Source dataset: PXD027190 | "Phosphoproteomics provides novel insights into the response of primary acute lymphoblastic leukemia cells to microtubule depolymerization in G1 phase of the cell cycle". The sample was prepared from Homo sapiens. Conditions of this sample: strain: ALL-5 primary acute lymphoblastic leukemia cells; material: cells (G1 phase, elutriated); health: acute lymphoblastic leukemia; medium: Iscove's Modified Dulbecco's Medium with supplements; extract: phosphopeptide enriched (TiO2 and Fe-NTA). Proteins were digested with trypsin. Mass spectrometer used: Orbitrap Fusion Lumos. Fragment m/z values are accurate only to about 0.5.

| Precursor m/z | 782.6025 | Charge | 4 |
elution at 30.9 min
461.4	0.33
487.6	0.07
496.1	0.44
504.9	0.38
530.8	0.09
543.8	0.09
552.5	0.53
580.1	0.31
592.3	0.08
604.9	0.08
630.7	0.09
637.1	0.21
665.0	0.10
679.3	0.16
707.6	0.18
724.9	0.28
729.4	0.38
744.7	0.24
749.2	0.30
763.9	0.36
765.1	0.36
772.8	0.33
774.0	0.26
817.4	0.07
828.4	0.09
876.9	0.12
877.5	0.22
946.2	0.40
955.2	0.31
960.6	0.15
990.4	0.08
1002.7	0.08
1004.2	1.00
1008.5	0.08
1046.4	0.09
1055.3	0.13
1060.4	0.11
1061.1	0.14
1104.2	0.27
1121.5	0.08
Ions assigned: 1061.1 = y7; 828.4 = y13++; 552.5 = y13+++; 876.9 = y14++ +P; 960.6 = y15++ +S(ph); 1004.2 = y16++ +S; 504.9 = b3 +(tmt)-AGM(ox); 679.3 = b5 +SS; 1121.5 = b9; 530.8 = y8-H3PO4++ or y7++; 580.1 = y9-H3PO4++ or y8++; 1060.4 = y17++ or y8-H3PO4; 1104.2 = y18++ or b9-NH3
Proposed peptide: (tmt)-AGM(ox)SSNQSISS(ph)PVLDAVPRT(ph)PS(ph)RER, probability 90% or (tmt)-AGM(ox)SSNQSIS(ph)SPVLDAVPRT(ph)PS(ph)RER, probability 5%
Mods: a TMT 6/10/11-plex tag on the N-terminus, oxidation on M3, phosphorylation on S11, phosphorylation on T20 and phosphorylation on S22
Elemental formula: C116[13C]4H207N37[15N]O51P3S
Mass error: -0.1 ppm
Matched intensity: 38%
Cleavages seen: 7 of 24
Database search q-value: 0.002
Source protein: Serine/arginine repetitive matrix protein 2 (SRRM2, Q9UQ35)
Residues: 1394-1418
Order not fixed by the main ion series: A1-M3, N6-I9, V13-P18, R19-R25